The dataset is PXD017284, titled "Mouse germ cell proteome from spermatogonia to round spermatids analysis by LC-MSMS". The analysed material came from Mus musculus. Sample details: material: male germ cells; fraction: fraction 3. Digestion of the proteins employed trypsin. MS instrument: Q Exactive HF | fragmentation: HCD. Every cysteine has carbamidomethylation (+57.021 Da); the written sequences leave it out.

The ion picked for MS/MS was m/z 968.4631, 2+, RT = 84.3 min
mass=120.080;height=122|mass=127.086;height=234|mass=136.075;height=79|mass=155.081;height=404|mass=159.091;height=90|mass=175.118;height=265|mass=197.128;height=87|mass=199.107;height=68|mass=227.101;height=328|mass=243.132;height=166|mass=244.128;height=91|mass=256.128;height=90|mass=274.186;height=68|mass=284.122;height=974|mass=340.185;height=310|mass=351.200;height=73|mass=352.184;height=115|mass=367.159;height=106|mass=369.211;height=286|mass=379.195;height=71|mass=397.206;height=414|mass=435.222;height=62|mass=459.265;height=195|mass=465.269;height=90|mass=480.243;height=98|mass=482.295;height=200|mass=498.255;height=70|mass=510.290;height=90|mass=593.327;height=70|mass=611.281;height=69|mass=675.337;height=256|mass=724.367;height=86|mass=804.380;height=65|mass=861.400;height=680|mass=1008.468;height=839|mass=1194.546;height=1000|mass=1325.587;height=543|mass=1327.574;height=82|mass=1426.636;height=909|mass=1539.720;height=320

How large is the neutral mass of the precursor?
1934.912 Da; that is (m/z − 1.00728) times 2.

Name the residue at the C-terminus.
Arginine [R].

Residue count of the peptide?
Peptide length = 17 residues.

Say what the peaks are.
175.118 = y1 +R, 274.186 = y2 +V, 459.265 = y4 +AN, 675.337 = y6 +SE, 804.380 = y7 +E, 861.400 = y8 +G, 1008.468 = y9 +F, 1194.546 = y10 +W, 1325.587 = y11 +M, 1426.636 = y12 +T, 1539.720 = y13 +L, 155.081 = b2 +GP, 284.122 = b3 +E, 397.206 = b4 +L, 510.290 = b5 +L, 379.195 = b4-H2O, 593.327 = b6-H2O, 724.367 = b7-H2O, 127.086 = a2, 256.128 = a3, 369.211 = a4, 482.295 = a5, 199.107 = internal PE-CO, 227.101 = internal PE, 243.132 = internal EL, 340.185 = internal PEL, 120.080 = imm F, 159.091 = imm W

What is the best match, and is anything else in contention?
GPELLTMWFGESEANVR
Assignment confidence: 99%
Alternatives: none in contention